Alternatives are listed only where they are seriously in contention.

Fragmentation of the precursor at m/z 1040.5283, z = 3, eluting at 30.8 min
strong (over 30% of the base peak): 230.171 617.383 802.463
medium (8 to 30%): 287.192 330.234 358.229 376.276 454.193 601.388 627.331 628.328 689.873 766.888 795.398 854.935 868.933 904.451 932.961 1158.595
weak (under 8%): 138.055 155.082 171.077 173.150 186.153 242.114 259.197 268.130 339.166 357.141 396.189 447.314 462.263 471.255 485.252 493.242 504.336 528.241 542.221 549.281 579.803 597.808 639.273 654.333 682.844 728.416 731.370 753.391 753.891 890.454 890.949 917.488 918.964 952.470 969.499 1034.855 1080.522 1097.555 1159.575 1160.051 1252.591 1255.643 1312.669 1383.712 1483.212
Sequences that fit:
* [TMT6plex]-GAPGDRGEAGPP[Oxidation]GPAGFAGPP[Oxidation]GADGQP[Oxidation]GAK[TMT6plex]: 0.75
Fragment annotation: int. PG 155.082, int. P[Oxidation]G 171.077, whole tag 230.171, int. QP[Oxidation] 242.114, a1 259.197, int. GPP[Oxidation] 268.130, b1 287.192, a2 330.234, int. AGPP[Oxidation] 339.166, int. P[Oxidation]GAD 357.141, b2 358.229, y1 376.276, int. P[Oxidation]GPAG 396.189, y2 447.314, int. PP[Oxidation]GAD 454.193, b8²⁺ 485.252, int. PP[Oxidation]GPAG 493.242, y3 504.336, int. P[Oxidation]GADGQ 542.221, b10²⁺ 549.281, y10²⁺ 579.803, b11²⁺ 597.808, y4 617.383, b5 627.331, y11²⁺ 628.328, b12²⁺ 654.333, b13²⁺ 682.844, y5-NH3 728.416, b14²⁺ 731.370, b15²⁺ 766.888, b16²⁺ 795.398, y6 802.463, b17²⁺ 868.933, b18²⁺ 904.451, y7 917.488, b19²⁺ 932.961, b8-NH3 952.470, b8 969.499, precursor-NH3³⁺ 1034.855, b10-NH3 1080.522, b10 1097.555, y10 1158.595, y11 1255.643, y12 1312.669, y13 1383.712

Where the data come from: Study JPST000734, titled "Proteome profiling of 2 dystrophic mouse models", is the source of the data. The sample material stems from Mus musculus. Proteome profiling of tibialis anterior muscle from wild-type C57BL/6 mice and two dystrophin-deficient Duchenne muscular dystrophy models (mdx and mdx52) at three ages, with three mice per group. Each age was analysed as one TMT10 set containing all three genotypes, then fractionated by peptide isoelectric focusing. Sample details: strain: C57BL/6 background; material: tibialis anterior muscle; health: mixed: healthy and Duchenne muscular dystrophy models; multiplexed genotypes: wild type, mdx, mdx52 (3 mice each); fraction: IEF fraction 47. Digested with trypsin. Acquired on Q Exactive with HCD.